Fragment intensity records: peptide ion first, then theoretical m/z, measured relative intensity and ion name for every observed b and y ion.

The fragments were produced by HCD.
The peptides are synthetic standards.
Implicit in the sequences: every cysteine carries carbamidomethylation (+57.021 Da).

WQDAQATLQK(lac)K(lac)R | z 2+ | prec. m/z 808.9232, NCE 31
> [988.579] 100 y7
> [1302.701] 82 y10
> [315.145] 76 b2
> [917.541] 72 y6
> [1116.637] 48 y8
> [175.119] 44 y1
> [430.172] 38 b3
> [816.494] 37 y5
> [703.410] 36 y4
> [575.351] 24 y3
> [1187.674] 22 y9
> [375.235] 16 y2
> [501.209] 13 b4
> [629.268] 6 b5
> [1430.760] 4 y11
> [801.353] 4 b7
> [715.884] 2 y11^2+
> [1242.611] 2 b10
> [700.305] 2 b6

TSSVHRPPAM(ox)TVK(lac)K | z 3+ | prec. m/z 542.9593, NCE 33
> [626.845] 100 y10^2+
> [719.895] 62 y12^2+
> [480.265] 59 y8^2+
> [347.229] 48 y2
> [676.379] 34 y11^2+
> [189.087] 32 b2
> [147.113] 32 y1
> [558.316] 26 y9^2+
> [763.411] 14 y13^2+
> [591.290] 12 b11^2+
> [668.347] 11 b6
> [959.523] 10 y8

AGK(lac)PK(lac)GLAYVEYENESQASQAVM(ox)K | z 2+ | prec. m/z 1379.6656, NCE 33
> [329.182] 100 b3
> [679.344] 50 y6
> [294.148] 50 y2
> [464.254] 45 y4
> [626.351] 43 b5
> [1208.558] 30 y11
> [426.235] 28 b4
> [1629.706] 26 y14
> [393.217] 25 y3
> [750.381] 25 y7

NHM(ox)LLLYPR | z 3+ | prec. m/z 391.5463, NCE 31
> [548.319] 100 y4
> [435.235] 75 y3
> [272.172] 71 y2
> [512.229] 67 b4
> [175.119] 40 y1
> [252.109] 29 b2
> [399.145] 29 b3
> [625.313] 25 b5
> [738.397] 9 b6
> [313.160] 5 b5^2+
> [200.076] 4 b3^2+
> [661.403] 3 y5
> [136.589] 3 y2^2+
> [369.702] 3 b6^2+
> [218.121] 2 y3^2+
> [451.234] 1 b7^2+
> [256.618] 1 b4^2+
> [274.663] 1 y4^2+

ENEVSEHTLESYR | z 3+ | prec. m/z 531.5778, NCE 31
> [561.265] 100 y9^2+
> [453.227] 85 y7^2+
> [768.389] 72 y6
> [554.257] 65 y4
> [667.341] 38 y5
> [425.214] 37 y3
> [244.093] 29 b2
> [675.320] 27 y11^2+
> [610.799] 25 y10^2+
> [175.119] 23 y1
> [905.448] 22 y7
> [517.749] 11 y8^2+
> [732.342] 10 y12^2+
> [1121.522] 8 y9
> [338.182] 7 y2
> [559.236] 1 b5
> [1034.490] 1 y8

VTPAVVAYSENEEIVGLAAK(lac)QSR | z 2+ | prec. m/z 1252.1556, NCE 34
> [902.505] 100 y8
> [732.400] 57 y6
> [1702.861] 54 y15
> [1001.574] 52 y9
> [369.213] 45 b4
> [1865.924] 41 y16
> [1936.961] 39 y17
> [661.363] 37 y5
> [468.282] 36 b5
> [1486.786] 34 y13
> [1243.700] 31 y11
> [1114.658] 31 y10
> [1615.829] 24 y14
> [175.119] 22 y1
> [1372.743] 17 y12
> [845.484] 16 y7
> [390.210] 15 y3
> [638.387] 14 b7
> [201.123] 14 b2
> [590.326] 13 y4
> [262.151] 10 y2
> [567.350] 9 b6
> [298.176] 6 b3
> [1260.611] 5 b12

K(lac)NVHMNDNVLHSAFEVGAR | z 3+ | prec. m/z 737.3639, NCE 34
> [836.426] 100 y8
> [973.485] 76 y9
> [175.119] 42 y1
> [749.394] 41 y7
> [1124.515] 36 b9
> [315.166] 35 b2
> [1025.447] 35 b8
> [1086.569] 28 y10
> [1237.599] 24 b10
> [898.928] 23 y16^2+
> [678.357] 22 y6
> [513.227] 21 b8^2+
> [487.246] 17 y9^2+
> [402.246] 15 y4
> [911.404] 14 b7
> [682.334] 13 b5
> [414.235] 13 b3
> [551.294] 12 b4
> [531.289] 9 y5
> [1185.637] 7 y11
> [456.206] 7 b7^2+
> [687.833] 6 b11^2+
> [796.377] 6 b6
> [1374.658] 6 b11
> [562.761] 6 b9^2+
> [948.463] 5 y17^2+
> [830.399] 5 y15^2+
> [246.156] 4 y2